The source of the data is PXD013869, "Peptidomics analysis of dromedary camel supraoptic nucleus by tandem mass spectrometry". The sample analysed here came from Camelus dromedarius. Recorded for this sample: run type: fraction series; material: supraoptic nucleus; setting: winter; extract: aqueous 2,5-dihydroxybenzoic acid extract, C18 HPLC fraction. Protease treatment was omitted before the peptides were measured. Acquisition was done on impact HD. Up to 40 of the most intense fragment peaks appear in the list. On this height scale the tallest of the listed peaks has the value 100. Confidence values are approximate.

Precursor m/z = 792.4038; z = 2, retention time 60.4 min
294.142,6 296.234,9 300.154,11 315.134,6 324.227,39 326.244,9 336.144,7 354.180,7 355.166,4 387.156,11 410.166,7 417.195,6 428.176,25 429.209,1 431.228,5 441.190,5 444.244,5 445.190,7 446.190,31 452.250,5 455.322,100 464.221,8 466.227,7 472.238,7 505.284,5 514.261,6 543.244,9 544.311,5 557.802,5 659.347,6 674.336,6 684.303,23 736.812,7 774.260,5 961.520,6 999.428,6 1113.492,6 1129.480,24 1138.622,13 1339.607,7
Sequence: DDSKPPPSSSMPLIL (0.90)
Share of listed intensity explained: 54%
Precursor neutral mass: 1582.793 Da
Annotation:
294.142,6 [?] 296.234,9 [?] 300.154,11 [?] 315.134,6 [?] 324.227,39 [internal PLI] 326.244,9 [?] 336.144,7 [?] 354.180,7 [?] 355.166,4 [?] 387.156,11 [?] 410.166,7 [?] 417.195,6 [?] 428.176,25 [b4-H2O] 429.209,1 [?] 431.228,5 [?] 441.190,5 [?] 444.244,5 [?] 445.190,7 [?] 446.190,31 [b4] 452.250,5 [?] 455.322,100 [y4] 464.221,8 [?] 466.227,7 [internal PPPSS] 472.238,7 [?] 505.284,5 [?] 514.261,6 [?] 543.244,9 [b5] 544.311,5 [?] 557.802,5 [?] 659.347,6 [?] 674.336,6 [?] 684.303,23 [?] 736.812,7 [?] 774.260,5 [?] 961.520,6 [?] 999.428,6 [?] 1113.492,6 [?] 1129.480,24 [b11] 1138.622,13 [y11] 1339.607,7 [b13]